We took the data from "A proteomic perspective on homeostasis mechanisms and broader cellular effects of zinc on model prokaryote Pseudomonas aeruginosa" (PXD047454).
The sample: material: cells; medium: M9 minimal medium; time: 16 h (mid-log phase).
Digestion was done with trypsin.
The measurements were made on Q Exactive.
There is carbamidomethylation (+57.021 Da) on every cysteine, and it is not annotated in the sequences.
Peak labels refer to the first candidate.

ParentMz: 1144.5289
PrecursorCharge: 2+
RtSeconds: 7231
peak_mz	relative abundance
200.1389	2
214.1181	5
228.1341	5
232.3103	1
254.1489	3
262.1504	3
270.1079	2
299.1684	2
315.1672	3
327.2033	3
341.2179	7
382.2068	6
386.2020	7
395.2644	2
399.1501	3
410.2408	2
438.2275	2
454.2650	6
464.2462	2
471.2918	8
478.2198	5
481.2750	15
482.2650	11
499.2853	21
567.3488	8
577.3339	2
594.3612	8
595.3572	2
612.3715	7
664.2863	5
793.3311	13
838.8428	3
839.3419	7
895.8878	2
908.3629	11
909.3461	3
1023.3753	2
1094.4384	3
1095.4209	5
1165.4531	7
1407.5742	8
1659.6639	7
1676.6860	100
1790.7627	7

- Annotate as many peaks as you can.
  262.1504 y2 +SR; 478.2198 y4 +SE; 664.2863 y6 +GE; 793.3311 y7 +E; 908.3629 y8 +D; 1023.3753 y9 +D; 1165.4531 y11 +AA; 1407.5742 y13 +EI; 1676.6860 y16 +PGD; 838.8428 y16²⁺; 386.2020 b4; 499.2853 b5 +L; 612.3715 b6 +I; 1659.6639 y16-NH3; 254.1489 b3-H2O; 481.2750 b5-H2O; 482.2650 b5-NH3; 594.3612 b6-H2O; 471.2918 a5; 200.1389 internal-NL-CO; 214.1181 internal-VN; 228.1341 internal-NL; 270.1079 internal-PGD; 315.1672 internal-TVN; 327.2033 internal-VNL; 341.2179 internal-NLI; 399.1501 internal-PGDE

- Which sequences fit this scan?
  ATVNLIPGDEIAADDEGESESR (confidence 99%)

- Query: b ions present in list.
  b4, b5 and b6.

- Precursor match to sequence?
  By calculation the m/z is 1144.5299, which means an error of -0.8 ppm.